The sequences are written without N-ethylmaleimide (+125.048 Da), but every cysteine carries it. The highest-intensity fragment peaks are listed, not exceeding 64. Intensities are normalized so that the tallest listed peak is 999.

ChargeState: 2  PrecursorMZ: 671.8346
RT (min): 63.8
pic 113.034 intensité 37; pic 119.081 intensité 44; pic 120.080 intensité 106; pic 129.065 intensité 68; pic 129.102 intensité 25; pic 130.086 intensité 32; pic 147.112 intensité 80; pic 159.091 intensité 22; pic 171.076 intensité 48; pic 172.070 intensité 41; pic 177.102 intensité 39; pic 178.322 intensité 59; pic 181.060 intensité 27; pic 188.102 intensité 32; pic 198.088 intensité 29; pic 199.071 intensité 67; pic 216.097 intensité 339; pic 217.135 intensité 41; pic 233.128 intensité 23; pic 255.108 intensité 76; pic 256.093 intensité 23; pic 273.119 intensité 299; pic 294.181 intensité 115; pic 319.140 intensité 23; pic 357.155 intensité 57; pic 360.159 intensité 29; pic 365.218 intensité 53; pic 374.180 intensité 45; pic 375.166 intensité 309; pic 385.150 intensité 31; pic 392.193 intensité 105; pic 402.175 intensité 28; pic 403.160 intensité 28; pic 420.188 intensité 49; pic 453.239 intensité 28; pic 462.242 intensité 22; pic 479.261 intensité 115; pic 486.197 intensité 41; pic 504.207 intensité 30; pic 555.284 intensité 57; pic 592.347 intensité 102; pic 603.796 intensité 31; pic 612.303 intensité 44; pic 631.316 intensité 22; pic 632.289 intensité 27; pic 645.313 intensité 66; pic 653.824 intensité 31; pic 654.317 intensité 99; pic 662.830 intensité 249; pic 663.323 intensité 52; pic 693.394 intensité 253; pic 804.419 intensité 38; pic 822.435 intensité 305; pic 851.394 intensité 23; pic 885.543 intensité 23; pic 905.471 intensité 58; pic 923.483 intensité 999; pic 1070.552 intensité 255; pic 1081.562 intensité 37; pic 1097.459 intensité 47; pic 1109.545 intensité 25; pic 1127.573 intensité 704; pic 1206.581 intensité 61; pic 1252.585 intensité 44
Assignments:
mz,ion
923.483,y8
1127.573,y10
216.097,b2
822.435,y7
273.119,b3
1070.552,y9
693.394,y6
662.830,prec-H2O^2
479.261,y4
294.181,y2
120.080,imm. F
392.193,a4
592.347,y5
147.112,y1
255.108,b3-H2O
199.071,b2-NH3
905.471,y8-H2O
555.284,y10-H2O^2
365.218,y3
663.323,prec-NH3^2
420.188,b4
612.303,y11-H2O^2
172.070,internal NG
804.419,y7-H2O
130.086,y1-NH3
188.102,a2
504.207,b5-NH3
198.088,b2-H2O
403.160,b4-NH3
402.175,b4-H2O
453.239,y8-H2O^2
129.102,y1-H2O
319.140,internal NGF
256.093,b3-NH3
462.242,y8^2
Peptide call: TNGFTETLNAFK (confidence 99%)
Theoretical neutral mass: 1341.6565 Da | Error: -1.4 ppm | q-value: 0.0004 | Observed mass: 1341.655 Da | Residues whose order the peaks leave open: T1-N2

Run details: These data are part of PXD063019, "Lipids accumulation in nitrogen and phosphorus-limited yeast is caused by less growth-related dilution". Species in the dataset: Yarrowia lipolytica and Rhodotorula toruloides. The study tests whether lipid accumulation in nitrogen- or phosphorus-limited oleaginous yeasts comes from higher lipid biosynthetic flux or from less dilution by growth, using 13C-glucose tracing and quantitative proteomics in Rhodotorula toruloides and Yarrowia lipolytica. These runs are label-free, absolute-quantification proteomics of R. toruloides lysate spiked with the UPS2 standard and fractionated by reverse-phase HPLC. The sample: strain: IFO0880; material: cells; method: label-free data-dependent acquisition, Orbitrap Fusion Lumos. Peptides were generated by digestion with trypsin. Method used for fragmentation: HCD.